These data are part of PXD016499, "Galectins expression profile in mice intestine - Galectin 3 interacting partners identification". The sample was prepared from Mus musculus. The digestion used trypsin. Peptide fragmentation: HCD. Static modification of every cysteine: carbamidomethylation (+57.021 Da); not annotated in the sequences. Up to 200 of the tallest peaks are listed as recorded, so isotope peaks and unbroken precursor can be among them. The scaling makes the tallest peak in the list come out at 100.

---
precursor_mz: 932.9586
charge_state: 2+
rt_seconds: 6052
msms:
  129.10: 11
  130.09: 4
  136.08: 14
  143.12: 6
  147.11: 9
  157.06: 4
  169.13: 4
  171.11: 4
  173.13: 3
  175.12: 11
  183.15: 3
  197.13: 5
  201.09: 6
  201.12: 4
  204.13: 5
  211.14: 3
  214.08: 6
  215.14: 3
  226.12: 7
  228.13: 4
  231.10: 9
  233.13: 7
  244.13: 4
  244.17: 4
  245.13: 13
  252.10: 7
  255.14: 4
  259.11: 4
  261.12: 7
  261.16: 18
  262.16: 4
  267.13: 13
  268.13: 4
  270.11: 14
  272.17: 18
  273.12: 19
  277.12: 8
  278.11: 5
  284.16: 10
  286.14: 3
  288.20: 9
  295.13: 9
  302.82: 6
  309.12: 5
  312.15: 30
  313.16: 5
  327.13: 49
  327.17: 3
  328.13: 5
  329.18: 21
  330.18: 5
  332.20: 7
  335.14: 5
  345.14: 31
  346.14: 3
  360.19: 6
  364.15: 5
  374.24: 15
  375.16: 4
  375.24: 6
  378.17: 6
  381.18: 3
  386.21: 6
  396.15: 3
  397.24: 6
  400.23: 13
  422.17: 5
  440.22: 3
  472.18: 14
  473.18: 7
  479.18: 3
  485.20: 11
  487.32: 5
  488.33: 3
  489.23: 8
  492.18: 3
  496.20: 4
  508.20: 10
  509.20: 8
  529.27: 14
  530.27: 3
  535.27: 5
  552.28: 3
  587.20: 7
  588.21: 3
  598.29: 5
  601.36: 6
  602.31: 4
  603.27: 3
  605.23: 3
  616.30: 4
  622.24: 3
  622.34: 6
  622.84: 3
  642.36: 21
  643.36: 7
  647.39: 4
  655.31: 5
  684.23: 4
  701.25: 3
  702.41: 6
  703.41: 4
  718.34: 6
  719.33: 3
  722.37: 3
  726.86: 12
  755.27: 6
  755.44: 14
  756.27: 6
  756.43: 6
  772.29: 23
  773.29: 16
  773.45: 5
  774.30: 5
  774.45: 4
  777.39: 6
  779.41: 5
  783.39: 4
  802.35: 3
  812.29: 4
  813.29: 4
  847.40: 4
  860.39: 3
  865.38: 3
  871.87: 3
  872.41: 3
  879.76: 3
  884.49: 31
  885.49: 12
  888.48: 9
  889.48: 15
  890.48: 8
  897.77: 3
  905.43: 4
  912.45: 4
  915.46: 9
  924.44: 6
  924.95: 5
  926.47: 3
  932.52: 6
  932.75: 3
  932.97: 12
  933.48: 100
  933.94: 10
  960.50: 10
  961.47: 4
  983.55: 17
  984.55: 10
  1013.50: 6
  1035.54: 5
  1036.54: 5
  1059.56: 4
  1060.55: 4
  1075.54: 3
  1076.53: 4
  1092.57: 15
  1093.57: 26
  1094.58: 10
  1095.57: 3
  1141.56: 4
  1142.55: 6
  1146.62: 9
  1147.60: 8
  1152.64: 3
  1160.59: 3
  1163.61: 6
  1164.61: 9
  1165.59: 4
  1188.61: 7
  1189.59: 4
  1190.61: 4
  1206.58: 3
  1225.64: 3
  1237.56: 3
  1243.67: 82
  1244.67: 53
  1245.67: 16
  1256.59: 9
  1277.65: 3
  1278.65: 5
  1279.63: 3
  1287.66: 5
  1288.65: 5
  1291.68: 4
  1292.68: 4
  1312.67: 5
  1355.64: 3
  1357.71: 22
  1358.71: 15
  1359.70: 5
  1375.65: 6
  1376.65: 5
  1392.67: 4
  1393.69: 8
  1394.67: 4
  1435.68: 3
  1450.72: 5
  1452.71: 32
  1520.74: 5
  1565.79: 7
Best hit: (ac)-ASSGYNPYVEIIEQPR
Conf.: confident, 99%
Formula: C83H125N21O28
Mass error: +1.3 ppm
Intensity explained: 33%
Cleavages seen: 13 of 15
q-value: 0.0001
From protein: Proto-oncogene c-Rel (Rel, P15307)
Position in protein: 2-17
Organism: Mus musculus
Peak assignments: 136.08 [imm(Y)], 175.12 [y1], 201.09 [b2], 255.14 [y2-NH3], 270.11 [b3-H2O], 272.17 [y2], 327.13 [b4-H2O], 328.13 [b4-H2O+i], 335.14 [int(GYN)], 345.14 [b4], 346.14 [b4+i], 360.19 [int(PYV)], 375.16 [int(YNP)], 400.23 [y3], 422.17 [int(SGYN)], 489.23 [int(PYVE)], 508.20 [b5], 529.27 [y4], 530.27 [y4+i], 622.24 [b6], 622.34 [y10(2+)], 622.84 [y10(2+)+i], 642.36 [y5], 643.36 [y5+i], 755.44 [y6], 884.49 [y7], 885.49 [y7+i], 924.44 [p-NH3(2+)], 924.95 [p-NH3(2+)+i], 983.55 [y8], 984.55 [y8+i], 1146.62 [y9], 1243.67 [y10], 1244.67 [y10+i], 1245.67 [y10+2i], 1357.71 [y11], 1358.71 [y11+i]